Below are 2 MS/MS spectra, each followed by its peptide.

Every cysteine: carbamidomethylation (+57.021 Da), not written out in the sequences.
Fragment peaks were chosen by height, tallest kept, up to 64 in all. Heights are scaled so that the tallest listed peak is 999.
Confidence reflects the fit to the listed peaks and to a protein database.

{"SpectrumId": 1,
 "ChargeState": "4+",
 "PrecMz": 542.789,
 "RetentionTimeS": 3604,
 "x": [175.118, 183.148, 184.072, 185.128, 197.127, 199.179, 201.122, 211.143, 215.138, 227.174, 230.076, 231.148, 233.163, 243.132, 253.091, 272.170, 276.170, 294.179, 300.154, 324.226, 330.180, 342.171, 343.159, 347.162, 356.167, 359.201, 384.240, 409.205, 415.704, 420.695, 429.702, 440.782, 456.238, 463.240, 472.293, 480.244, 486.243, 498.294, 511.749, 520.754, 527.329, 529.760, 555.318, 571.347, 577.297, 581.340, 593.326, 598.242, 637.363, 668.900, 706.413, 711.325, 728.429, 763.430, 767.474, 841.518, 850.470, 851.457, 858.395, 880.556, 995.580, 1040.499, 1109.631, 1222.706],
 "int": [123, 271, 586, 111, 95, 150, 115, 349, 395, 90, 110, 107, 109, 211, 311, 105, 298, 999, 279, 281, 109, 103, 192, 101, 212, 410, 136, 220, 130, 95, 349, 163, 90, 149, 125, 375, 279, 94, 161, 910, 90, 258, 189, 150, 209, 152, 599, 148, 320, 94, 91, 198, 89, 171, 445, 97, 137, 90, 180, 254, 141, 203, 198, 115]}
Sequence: DHHAHLFLSIFSGILADFK
Reliability: 99%
Not ruled out: -
PTMs: none
Theoretical neutral mass: 2167.1215 Da
Residues whose order the peaks leave open: D1-H2, H3-H5, I10-F11, F18-K19
Fragment matches: 185.128 = internal LA, 199.179 = internal IL-28, 201.122 = internal LS, 227.174 = internal IL, 253.091 = b2, 276.170 = y2-18, 294.179 = y2, 300.154 = internal LAD, 347.162 = b6-18^2, 356.167 = b6^2, 409.205 = y3, 420.695 = b7-18^2, 429.702 = b7^2, 480.244 = y4, 486.243 = b8^2, 520.754 = b9-18^2, 529.760 = b9^2, 577.297 = b10-18^2, 593.326 = y5, 598.242 = b5, 706.413 = y6, 711.325 = b6, 763.430 = y7, 850.470 = y8, 858.395 = b7, 1040.499 = b9-18

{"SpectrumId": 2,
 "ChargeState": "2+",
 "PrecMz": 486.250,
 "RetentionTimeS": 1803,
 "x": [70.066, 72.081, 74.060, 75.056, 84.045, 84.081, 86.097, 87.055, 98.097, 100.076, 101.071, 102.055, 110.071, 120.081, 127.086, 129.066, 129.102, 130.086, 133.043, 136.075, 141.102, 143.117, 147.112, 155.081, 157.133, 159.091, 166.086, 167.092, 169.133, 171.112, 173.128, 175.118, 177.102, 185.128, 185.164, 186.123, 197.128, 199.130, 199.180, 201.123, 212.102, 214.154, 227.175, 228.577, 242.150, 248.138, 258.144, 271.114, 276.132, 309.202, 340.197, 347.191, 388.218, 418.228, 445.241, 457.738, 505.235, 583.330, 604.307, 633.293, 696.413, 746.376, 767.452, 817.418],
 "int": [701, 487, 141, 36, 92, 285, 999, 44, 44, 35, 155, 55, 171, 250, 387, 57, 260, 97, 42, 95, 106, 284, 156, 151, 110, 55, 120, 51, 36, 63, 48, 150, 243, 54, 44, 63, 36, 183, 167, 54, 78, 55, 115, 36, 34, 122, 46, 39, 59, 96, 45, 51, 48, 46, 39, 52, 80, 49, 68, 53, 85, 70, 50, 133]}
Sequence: GPGGVWAAEK
Reliability: 99%
Not ruled out: -
PTMs: none
Theoretical neutral mass: 970.4872 Da
Residues whose order the peaks leave open: G4-V5, A8-E9
Fragment matches: 70.066 = immonium P, 72.081 = immonium V, 84.045 = immonium E-18, 84.081 = immonium K-17, 102.055 = immonium E, 127.086 = a2, 129.102 = y1-18, 130.086 = y1-17, 147.112 = y1, 155.081 = b2, 159.091 = immonium W, 212.102 = b3, 258.144 = y2-18, 347.191 = y3, 418.228 = y4, 457.738 = y9^2, 604.307 = y5, 817.418 = y8

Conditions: Digestion enzyme: trypsin. Peptides were fragmented with HCD.